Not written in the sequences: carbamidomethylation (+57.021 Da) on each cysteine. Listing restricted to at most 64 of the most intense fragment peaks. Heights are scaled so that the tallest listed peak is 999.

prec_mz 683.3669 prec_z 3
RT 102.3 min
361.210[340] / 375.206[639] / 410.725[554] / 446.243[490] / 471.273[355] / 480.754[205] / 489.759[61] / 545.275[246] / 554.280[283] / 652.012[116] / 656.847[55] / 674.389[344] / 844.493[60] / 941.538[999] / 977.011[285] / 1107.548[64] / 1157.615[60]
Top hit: VIRDAGHAASEPGITDALVR
Posterior probability: 0.90
Mass error: -1.1 ppm | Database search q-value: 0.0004 | Protein match: Proline iminopeptidase (pip, Q88D01) | Species: Pseudomonas putida | Residues the ladder does not order: V1-H7, G13-I14, T15-R20
Fragment annotation:
375.21: b7²⁺
410.73: b8²⁺
446.24: b9²⁺
471.27: y9²⁺
480.75: b10-H2O²⁺
489.76: b10²⁺
545.28: b11-H2O²⁺
554.28: b11²⁺
674.39: y6
844.49: y8
941.54: y9
1107.55: b11
1157.62: y11

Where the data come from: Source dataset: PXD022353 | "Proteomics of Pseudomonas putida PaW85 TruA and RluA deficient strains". The sample originates from Pseudomonas putida KT2440. Sample details: strain: PaW85 (KT2440 isogenic); material: whole cells; genotype: truA deletion; medium: M9 glucose + casamino acids; time: mid-log phase. Protein cleavage by trypsin. Instrument | LTQ Orbitrap XL.